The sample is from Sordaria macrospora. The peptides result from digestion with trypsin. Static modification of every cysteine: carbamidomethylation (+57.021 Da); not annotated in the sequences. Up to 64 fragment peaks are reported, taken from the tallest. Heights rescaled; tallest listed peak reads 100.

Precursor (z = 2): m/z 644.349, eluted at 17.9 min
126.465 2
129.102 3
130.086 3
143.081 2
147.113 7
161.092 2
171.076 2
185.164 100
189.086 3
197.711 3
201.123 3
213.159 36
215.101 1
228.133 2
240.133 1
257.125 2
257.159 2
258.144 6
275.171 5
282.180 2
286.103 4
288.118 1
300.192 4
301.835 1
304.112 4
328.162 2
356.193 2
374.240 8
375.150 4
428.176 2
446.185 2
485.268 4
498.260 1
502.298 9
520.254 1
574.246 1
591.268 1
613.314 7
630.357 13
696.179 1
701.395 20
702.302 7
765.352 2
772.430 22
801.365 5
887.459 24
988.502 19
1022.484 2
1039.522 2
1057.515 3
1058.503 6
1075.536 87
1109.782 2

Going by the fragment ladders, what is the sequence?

Neutral precursor mass: 1286.683 Da, from m/z 644.349 at charge 2+.

y series | from C-terminus | start H2O + H+ (19.018):
y1 147.113: +128.095 = K
y2 275.171: +128.058 = Q
y3 374.240: +99.069 = V
y4 502.298: +128.058 = Q
y5 630.357: +128.059 = Q
y6 701.395: +71.038 = A
y7 772.430: +71.035 = A
y8 887.459: +115.029 = D
y9 988.502: +101.043 = T
y10 1075.536: +87.034 = S
Step from the last y ion to MH+: 212.15 = possibly L/I + V

We read the b series from the N-terminus, starting from a proton (1.007):
b2 213.159: +212.152 = possibly L/I + V
b3 300.192: +87.033 = S

The steps fix <gap 212.152>STDAAQQVQK, where a mass stands for residues that they leave open.

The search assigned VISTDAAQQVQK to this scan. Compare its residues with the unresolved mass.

VI weighs 212.152, for the gap of 212.152.
Its calculated mass is 1286.683 Da, and the precursor gives 1286.683.

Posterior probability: 99%
Explained peaks: y1 147.113; y2 275.171; y3 374.240; y4 502.298; y5 630.357; y6 701.395; y7 772.430; y8 887.459; y9 988.502; y10 1075.536; b2 213.159; b3 300.192; y1-H2O 129.102; y1-NH3 130.086; y2-H2O 257.159; y2-NH3 258.144; y4-NH3 485.268; y10-NH3 1058.503; b3-H2O 282.180; b5-H2O 498.260; a2 185.164; internal AA 143.081; internal ST-CO 161.092; internal ST-H2O 171.076; internal ST 189.086; internal IS 201.123; internal QV 228.133; internal QQ 257.125; internal STD-H2O 286.103; internal TDA 288.118; internal STD 304.112; internal AQQ 328.162; internal QQV 356.193; internal STDA 375.150